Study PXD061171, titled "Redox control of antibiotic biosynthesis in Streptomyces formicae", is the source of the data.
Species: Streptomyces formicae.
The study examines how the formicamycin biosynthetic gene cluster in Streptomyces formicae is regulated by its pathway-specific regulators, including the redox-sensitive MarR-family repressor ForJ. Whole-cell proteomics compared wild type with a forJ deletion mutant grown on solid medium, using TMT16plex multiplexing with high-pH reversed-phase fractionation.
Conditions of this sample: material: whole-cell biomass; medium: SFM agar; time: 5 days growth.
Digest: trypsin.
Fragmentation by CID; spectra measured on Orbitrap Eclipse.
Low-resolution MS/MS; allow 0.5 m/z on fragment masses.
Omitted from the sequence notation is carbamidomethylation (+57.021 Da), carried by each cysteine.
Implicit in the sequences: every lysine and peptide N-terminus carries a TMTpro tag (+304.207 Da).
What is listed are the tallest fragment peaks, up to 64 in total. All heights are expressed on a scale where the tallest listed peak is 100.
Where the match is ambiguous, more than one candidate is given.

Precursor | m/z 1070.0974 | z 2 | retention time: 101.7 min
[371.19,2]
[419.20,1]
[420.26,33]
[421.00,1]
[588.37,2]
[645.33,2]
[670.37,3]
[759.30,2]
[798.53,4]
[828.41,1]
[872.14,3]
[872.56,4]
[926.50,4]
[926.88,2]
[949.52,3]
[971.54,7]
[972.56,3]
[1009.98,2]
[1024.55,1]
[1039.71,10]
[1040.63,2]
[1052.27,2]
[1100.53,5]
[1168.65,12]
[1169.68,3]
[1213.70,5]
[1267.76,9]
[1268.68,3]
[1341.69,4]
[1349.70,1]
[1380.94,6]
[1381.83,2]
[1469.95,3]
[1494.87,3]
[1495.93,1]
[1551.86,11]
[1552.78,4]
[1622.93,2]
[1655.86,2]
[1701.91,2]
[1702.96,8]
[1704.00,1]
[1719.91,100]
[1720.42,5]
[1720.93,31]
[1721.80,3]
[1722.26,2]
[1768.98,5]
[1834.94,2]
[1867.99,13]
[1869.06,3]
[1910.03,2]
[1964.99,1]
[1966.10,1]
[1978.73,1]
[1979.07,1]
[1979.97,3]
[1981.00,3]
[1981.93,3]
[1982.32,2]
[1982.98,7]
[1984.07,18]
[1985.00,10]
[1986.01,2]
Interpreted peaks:
420.26: b1
588.37: b3
645.33: b4
670.37: y5
759.30: b5
798.53: y6
872.56: b6
926.50: y7
971.54: b7
972.56: b7 13C
1039.71: y8
1040.63: y8 13C
1100.53: b8
1168.65: y9
1169.68: y9 13C
1213.70: b9
1267.76: y10
1268.68: y10 13C
1341.69: b10
1380.94: y11
1381.83: y11 13C
1469.95: b11
1494.87: y12
1495.93: y12 13C
1551.86: y13
1552.78: y13 13C
1655.86: b12
1701.91: y15-H2O
1702.96: y15-NH3
1704.00: y15-NH3 13C
1719.91: y15
1768.98: b13
1867.99: b14
1869.06: b14 13C
Possible identities:
1. DPAGNLVELQQWLVPR (99%)
PTMs: only the fixed ones; Formula: C91[13C]7H156N24[15N]2O27; Theoretical neutral mass: 2138.1809 Da; Share of listed intensity explained: 71%; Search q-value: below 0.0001; Source protein: Putative lyase (KY5_8116, A0A291QNL3)